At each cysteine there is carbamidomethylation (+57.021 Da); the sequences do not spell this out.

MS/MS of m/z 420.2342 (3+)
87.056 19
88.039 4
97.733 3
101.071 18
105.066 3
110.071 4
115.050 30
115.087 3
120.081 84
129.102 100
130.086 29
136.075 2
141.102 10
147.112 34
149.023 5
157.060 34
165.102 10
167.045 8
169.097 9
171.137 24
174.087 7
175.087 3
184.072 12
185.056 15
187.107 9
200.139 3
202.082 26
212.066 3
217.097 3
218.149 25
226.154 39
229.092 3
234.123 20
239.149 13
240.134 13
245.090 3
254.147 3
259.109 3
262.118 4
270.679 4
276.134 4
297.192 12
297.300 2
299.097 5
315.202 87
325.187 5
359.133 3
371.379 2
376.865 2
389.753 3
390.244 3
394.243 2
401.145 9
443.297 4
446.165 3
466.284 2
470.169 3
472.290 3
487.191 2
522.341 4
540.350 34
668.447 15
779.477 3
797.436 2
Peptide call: SNNFQKPKPAK (confidence 99%)
Monoisotopic mass: 1257.6830 Da
Mass error: -1.7 ppm
Explained intensity: 74%
Cleavages seen: 8 of 10
Order taken from the database: S1-N2, F4-Q5
Peak identities:
87.06 immonium N
101.07 immonium Q
120.08 immonium F
129.10 y1-H2O
130.09 y1-NH3
141.10 PA-CO internal
147.11 y1
169.10 PA internal
174.09 a2
184.07 b2-H2O
185.06 b2-NH3
200.14 y2-H2O
202.08 b2
218.15 y2
226.15 KP internal
229.09 NN internal
234.12 NF-CO internal
262.12 NF internal
270.68 y5^2
276.13 FQ internal
297.19 y3-H2O
299.10 b3-NH3
315.20 y3
390.24 y7-NH3^2
394.24 PKPA internal
443.30 y4
446.17 b4-NH3
472.29 y8^2
540.35 y5
668.45 y6
779.48 y7-NH3

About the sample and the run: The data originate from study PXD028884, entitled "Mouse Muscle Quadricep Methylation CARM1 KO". The sample derives from Mus musculus. Urea lysis with sonication, reduction/alkylation, trypsin digestion, C18 desalting; high pH SCX fractions (3 elutions) or PTMScan MMA/ADMA/SDMA immunoaffinity enrichment; nanoLC C18 reversed-phase, positive-mode DDA top-10 on Orbitrap. Sample conditions: material: quadriceps muscle; genotype: CARM1 muscle knockout; extract: monomethyl arginine immunoaffinity enrichment. enzyme=trypsin. Fragment spectra were generated by HCD and measured on Q Exactive HF.